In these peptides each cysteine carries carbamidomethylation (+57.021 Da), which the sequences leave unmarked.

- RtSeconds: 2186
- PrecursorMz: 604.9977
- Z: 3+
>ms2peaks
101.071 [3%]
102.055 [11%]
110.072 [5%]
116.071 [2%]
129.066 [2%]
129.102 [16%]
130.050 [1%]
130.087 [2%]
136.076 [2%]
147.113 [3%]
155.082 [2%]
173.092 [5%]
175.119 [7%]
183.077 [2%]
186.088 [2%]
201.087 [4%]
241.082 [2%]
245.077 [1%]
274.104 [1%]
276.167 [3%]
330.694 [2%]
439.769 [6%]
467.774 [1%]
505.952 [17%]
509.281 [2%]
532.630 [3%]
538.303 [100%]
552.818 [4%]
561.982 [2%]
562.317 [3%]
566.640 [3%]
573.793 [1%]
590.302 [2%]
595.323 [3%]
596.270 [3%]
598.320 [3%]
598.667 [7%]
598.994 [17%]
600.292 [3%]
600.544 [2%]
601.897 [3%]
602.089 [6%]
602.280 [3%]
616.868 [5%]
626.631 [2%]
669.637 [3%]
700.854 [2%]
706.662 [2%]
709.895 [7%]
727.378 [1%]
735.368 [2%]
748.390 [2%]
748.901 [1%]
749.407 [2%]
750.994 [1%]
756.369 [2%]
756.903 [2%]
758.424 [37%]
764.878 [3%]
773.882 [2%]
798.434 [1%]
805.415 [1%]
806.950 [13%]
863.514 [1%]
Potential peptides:
- EAPPGEKPEPVRTHLR [90%]
Modified residues: none; Bonds covered: 8 of 15
Fragment ions:
102.055 a1
110.072 immonium H
173.092 a2
175.119 y1
183.077 b2-H2O
201.087 b2
439.769 y7++
505.952 y13+++
509.281 y4-NH3
538.303 y14+++
552.818 y9++
561.982 y15+++
562.317 y15+++ isotope
598.994 p-H2O+++
616.868 y10++
709.895 y12++
758.424 y13++
798.434 y14-NH3++
806.950 y14++

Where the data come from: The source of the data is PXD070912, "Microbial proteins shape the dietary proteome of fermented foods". The sample: material: tempeh; extract: SDS lysate, S-Trap tryptic peptides. The peptides come from proteins digested with trypsin. Mass spectrometer: Orbitrap Exploris 480. Fragmentation method: HCD.